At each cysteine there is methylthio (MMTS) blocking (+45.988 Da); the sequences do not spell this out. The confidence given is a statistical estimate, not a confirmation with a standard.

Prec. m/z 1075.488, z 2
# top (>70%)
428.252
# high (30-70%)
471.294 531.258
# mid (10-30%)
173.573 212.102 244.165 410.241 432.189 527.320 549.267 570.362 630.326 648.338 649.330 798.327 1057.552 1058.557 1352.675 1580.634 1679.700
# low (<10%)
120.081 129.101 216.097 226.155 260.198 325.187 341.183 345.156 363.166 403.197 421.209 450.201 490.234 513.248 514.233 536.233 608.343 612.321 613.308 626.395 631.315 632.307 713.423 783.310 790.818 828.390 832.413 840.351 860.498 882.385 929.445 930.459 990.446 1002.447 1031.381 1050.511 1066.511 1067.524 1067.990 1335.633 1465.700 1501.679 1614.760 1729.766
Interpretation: KYEDICPSTHNMDVPNIK
Probability: 0.99
Molecular formula: C91H144N24O30S3; Monoisotopic mass: 2148.9642 Da; Explained intensity: 33%; Cleavages seen: 10 of 17; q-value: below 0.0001; Observed mass: 2148.961 Da
What each peak is: y1-H2O at 129.10, y2 at 260.20, internal-PNI at 325.19, b3-H2O at 403.20, b3 at 421.21, y4 at 471.29, b4 at 536.23, y5 at 570.36, b5-H2O at 631.32, b5-NH3 at 632.31, b5 at 649.33, b13^2 at 790.82, b6 at 798.33, b14^2 at 840.35, y8 at 930.46, b17^2 at 1002.45, y9-NH3 at 1050.51, precursor-H2O^2 at 1066.51, y9 at 1067.52, y12-NH3 at 1335.63, y12 at 1352.68, y13 at 1501.68, b13 at 1580.63, y14 at 1614.76, b14 at 1679.70, y15 at 1729.77

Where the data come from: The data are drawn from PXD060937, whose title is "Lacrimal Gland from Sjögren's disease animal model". Sampled organism(s): Mus musculus. Conditions of this sample: material: lacrimal gland; strain: BALB/c; health: healthy control; time: 38 weeks of age; extract: urea lysate, S-Trap tryptic digest. Protein digestion was performed with trypsin. The instrument was Orbitrap Fusion ETD, and the fragmentation method was HCD.